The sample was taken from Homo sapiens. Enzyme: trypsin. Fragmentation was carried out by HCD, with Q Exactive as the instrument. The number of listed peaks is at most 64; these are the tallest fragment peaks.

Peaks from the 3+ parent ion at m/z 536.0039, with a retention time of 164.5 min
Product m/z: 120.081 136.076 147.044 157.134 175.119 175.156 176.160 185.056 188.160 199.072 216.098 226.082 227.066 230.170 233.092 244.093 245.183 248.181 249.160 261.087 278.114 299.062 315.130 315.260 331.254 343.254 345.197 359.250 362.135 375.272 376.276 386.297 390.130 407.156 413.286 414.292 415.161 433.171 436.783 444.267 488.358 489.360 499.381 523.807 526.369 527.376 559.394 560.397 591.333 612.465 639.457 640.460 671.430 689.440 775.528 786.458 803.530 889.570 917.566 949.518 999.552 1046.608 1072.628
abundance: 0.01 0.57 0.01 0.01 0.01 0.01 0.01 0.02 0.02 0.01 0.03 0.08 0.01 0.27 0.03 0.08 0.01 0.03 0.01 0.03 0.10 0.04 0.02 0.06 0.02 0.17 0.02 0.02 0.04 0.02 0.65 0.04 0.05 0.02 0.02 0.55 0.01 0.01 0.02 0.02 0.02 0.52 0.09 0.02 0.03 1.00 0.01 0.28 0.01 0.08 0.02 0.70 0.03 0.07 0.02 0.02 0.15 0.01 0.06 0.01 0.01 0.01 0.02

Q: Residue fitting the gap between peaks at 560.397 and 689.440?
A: With a residue mass of 129.043, glutamate (E) matches the gap of 129.043.

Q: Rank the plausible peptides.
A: {"[+229.1629]-LALIYNEALK[+229.1629]": "high"}

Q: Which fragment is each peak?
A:
527.376: b3
640.460: b4
376.276: y1
136.076: Y immonium
414.292: b2
489.360: y2
560.397: y3
230.170: intact tag
343.254: b1
803.530: b5
278.114: int. YN
499.381: a3
226.082: int. NE-H2O
244.093: int. NE
612.465: a4
689.440: y4
917.566: b6
315.260: a1
386.297: a2
216.098: int. NE-CO
671.430: y4-H2O
775.528: a5
407.156: int. YNE
359.250: y1-NH3
315.130: int. NEA
786.458: y5-NH3
245.183: y2^2+
889.570: a6
1046.608: b7
949.518: y6-NH3

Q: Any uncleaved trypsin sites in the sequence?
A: The peptide contains none.

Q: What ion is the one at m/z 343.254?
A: The ion b1 gives the peak at m/z 343.254; it corresponds to the first residue (L), charge 1+.